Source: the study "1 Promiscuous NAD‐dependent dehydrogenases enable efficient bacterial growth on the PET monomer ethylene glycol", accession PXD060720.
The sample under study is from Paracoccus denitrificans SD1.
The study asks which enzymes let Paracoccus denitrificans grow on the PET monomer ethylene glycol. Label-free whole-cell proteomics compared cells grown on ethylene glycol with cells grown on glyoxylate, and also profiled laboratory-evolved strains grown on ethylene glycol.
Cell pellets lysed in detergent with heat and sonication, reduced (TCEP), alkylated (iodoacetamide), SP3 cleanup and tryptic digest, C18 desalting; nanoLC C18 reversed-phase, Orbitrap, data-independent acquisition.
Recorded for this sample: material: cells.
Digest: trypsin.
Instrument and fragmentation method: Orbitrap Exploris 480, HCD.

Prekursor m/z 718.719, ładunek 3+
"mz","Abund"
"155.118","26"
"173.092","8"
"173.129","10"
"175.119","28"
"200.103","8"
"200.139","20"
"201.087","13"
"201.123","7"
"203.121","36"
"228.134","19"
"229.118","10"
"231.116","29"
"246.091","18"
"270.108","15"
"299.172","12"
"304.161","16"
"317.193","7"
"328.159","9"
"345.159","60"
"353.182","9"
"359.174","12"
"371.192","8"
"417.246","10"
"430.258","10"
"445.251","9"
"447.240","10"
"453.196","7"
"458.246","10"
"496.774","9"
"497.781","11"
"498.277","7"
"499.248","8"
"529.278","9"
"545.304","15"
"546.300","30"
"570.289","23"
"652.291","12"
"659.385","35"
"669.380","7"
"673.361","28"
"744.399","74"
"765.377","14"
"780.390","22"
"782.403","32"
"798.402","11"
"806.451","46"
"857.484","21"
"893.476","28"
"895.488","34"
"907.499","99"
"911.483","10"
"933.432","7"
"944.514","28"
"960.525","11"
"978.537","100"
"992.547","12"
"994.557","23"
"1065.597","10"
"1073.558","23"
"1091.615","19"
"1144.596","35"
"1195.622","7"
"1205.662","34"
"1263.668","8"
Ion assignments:
| m/z | ion |
|---|---|
| 175.119 | y_1 |
| 304.161 | y_2 |
| 417.246 | y_3 |
| 545.304 | y_4 |
| 673.361 | y_5 |
| 744.399 | y_6 |
| 857.484 | y_7 |
| 944.514 | y_8 |
| 1073.558 | y_9 |
| 1144.596 | y_10 |
| 371.192 | b_3 |
| 798.402 | b_7 |
| 911.483 | b_8 |
| 353.182 | b_3-H2O |
| 780.390 | b_7-H2O |
| 893.476 | b_8-H2O |
| 447.240 | b_8-H2O(2+) |
| 992.547 | b_9-H2O |
| 496.774 | b_9-H2O(2+) |
| 328.159 | internal-AQQ |
| 499.248 | internal-QQLE |
Sequence: KP[+15.9949]ELDAQLVAESIAQQLER
Probability: 0.40
Close rivals: none of these, probability 0.60